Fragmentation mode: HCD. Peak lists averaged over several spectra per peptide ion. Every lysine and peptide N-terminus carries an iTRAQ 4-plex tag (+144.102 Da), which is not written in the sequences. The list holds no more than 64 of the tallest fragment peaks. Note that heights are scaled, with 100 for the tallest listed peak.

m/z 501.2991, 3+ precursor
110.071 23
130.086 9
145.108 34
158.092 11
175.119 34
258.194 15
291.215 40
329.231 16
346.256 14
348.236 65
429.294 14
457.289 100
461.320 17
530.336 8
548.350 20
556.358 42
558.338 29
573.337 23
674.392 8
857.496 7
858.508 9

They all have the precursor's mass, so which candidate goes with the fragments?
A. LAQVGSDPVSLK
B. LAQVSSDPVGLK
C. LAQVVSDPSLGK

C, i.e. LAQVVSDPSLGK. b and y ions matched to peaks: 5 for A, 6 for B and 8 for C.

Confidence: 99%
Fragment assignments: tag ion 145.108; b_1 258.194; y_1 291.215; b_2 329.231; y_2 348.236; a_3 429.294; b_3 457.289; y_3 461.320; y_4-18 530.336; y_4 548.350; b_4 556.358